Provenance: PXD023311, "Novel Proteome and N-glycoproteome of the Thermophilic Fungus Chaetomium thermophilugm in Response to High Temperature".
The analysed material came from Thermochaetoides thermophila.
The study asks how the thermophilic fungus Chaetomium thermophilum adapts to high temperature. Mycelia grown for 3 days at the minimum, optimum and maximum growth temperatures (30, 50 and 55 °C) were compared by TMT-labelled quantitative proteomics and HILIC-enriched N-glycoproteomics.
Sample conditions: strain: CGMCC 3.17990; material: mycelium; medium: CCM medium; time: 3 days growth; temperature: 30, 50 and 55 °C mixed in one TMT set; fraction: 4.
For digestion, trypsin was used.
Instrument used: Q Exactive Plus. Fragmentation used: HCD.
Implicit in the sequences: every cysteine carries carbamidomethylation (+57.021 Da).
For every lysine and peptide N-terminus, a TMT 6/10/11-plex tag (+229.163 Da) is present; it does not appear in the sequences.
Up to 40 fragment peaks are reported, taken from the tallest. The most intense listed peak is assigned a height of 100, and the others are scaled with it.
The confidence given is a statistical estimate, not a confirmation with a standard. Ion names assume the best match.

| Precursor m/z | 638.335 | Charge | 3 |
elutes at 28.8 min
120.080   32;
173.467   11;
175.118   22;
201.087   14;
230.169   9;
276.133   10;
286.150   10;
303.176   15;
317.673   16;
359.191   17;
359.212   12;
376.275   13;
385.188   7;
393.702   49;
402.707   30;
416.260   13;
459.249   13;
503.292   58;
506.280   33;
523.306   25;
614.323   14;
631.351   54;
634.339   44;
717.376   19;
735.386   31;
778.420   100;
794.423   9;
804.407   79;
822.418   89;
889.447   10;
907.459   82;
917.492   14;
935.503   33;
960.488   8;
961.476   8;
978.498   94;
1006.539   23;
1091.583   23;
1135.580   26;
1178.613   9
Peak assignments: 120.080 -> F immonium, 175.118 -> y(1), 201.087 -> internal AE, 230.169 -> whole tag, 276.133 -> internal FQ, 286.150 -> y(2)-NH3, 303.176 -> y(2), 359.212 -> b(1), 416.260 -> y(3), 503.292 -> y(4), 506.280 -> b(2), 614.323 -> y(5)-NH3, 631.351 -> y(5), 634.339 -> b(3), 717.376 -> b(4)-H2O, 735.386 -> b(4), 778.420 -> y(6), 794.423 -> a(5), 804.407 -> b(5)-H2O, 822.418 -> b(5), 889.447 -> y(7)-H2O, 907.459 -> y(7), 917.492 -> b(6)-H2O, 935.503 -> b(6), 960.488 -> y(8)-H2O, 961.476 -> y(8)-NH3, 978.498 -> y(8), 1006.539 -> b(7), 1091.583 -> y(9), 1135.580 -> b(8), 1178.613 -> y(10)
Peptide matches:
#1 EFQTSLAEFQSLQR 99%
Mods: only the fixed ones
Theoretical neutral mass: 1911.9893 Da
Matched intensity: 85%
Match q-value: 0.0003
Protein: SNAP receptor-like protein (CTHT_0015850, G0S236)
Position in protein: 111-124
Protein's organism: Chaetomium thermophilum
Order taken from the database: none